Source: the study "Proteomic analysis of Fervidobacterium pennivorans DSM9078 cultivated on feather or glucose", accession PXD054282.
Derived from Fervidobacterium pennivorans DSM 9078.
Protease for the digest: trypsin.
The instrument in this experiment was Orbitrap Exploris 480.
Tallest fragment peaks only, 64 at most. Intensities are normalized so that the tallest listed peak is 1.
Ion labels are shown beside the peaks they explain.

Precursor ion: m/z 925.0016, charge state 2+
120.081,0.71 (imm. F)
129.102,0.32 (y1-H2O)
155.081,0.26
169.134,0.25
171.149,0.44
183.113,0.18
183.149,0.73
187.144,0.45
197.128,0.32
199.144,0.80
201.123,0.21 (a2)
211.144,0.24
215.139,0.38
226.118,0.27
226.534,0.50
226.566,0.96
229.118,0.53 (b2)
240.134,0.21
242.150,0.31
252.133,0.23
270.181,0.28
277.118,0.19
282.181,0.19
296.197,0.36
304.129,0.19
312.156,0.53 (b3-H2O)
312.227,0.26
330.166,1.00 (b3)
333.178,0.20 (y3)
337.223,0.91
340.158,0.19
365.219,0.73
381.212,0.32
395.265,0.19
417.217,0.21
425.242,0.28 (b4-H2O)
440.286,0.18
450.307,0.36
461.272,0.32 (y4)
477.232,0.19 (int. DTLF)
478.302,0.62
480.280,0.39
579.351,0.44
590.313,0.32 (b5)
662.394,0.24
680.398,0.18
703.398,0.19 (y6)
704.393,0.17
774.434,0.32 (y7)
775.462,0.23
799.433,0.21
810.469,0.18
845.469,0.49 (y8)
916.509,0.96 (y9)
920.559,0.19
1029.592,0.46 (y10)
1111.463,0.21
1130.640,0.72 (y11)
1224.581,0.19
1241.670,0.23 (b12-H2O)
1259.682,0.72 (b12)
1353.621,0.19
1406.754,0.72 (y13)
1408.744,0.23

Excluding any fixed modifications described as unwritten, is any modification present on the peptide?
No, none.

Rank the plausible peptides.
IDTLFETIAAALEKGEK
Est. probability: 99%

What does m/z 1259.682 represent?
The peak at m/z 1259.682 comes from b12, that is, the first 12 residues (IDTLFETIAAAL), charge 1+.